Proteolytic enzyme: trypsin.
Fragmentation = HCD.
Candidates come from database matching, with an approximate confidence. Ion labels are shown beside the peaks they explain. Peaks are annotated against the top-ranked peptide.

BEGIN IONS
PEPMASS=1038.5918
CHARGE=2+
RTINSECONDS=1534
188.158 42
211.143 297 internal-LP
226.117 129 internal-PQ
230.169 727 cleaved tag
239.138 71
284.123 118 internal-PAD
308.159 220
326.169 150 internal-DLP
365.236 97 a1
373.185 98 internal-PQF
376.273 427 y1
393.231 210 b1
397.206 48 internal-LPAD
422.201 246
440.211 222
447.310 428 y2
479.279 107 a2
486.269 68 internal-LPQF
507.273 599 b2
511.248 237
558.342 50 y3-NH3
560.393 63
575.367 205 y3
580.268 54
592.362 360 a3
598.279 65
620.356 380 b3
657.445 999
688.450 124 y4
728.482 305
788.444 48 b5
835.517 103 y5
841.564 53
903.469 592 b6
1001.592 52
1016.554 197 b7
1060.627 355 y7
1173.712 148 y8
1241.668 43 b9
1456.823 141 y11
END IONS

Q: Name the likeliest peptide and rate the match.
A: [TMT6plex]-YNLPADLPQFIQAK[TMT6plex]
Estimated probability: 0.99

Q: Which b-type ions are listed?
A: b1, b2, b3, b5, b6, b7 and b9.

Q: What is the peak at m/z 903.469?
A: The signal at m/z 903.469 is annotated b6: the first 6 residues (YNLPAD), charge 1+.